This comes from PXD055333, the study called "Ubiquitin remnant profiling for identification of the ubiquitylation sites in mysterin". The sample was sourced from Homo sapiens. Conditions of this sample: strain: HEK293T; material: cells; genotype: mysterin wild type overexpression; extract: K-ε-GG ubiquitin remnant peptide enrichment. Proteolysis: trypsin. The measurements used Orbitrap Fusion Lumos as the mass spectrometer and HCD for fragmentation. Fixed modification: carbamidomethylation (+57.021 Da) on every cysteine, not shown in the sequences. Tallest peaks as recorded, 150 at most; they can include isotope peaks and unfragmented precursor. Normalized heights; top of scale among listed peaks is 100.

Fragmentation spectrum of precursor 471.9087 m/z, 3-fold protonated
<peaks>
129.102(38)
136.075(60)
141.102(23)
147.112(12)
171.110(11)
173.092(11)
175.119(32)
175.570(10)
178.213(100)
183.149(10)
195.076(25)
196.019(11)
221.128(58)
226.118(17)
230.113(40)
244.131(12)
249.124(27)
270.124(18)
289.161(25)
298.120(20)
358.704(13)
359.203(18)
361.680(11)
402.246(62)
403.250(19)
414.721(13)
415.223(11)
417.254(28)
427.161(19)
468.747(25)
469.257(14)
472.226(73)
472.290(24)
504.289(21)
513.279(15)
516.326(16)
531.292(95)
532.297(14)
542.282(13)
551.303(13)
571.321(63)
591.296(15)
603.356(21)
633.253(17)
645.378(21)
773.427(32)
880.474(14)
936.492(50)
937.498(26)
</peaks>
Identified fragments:
y1 +R	175.12
y2 +N	289.16
y3 +L	402.25
y4 +E	531.29
y5 +K(+114.04)	773.43
y6 +Y	936.49
y6^2	468.75
y7^2 +F	542.28
b2 +TQ	230.11
y4-H2O	513.28
imm Y	136.08
y3 iso1	403.25
y4 iso1	532.30
y6 iso1	937.50
Leading candidate: TQTFYK(+114.04)ELNR (0.99)
Modifications: a diglycine remnant of ubiquitin on K6
Intensity explained: 38%
From protein: Integrator complex subunit 14 (INTS14, Q96SY0)
Protein positions: 430-439
Taxon: Homo sapiens
Order taken from the database: T1-Q2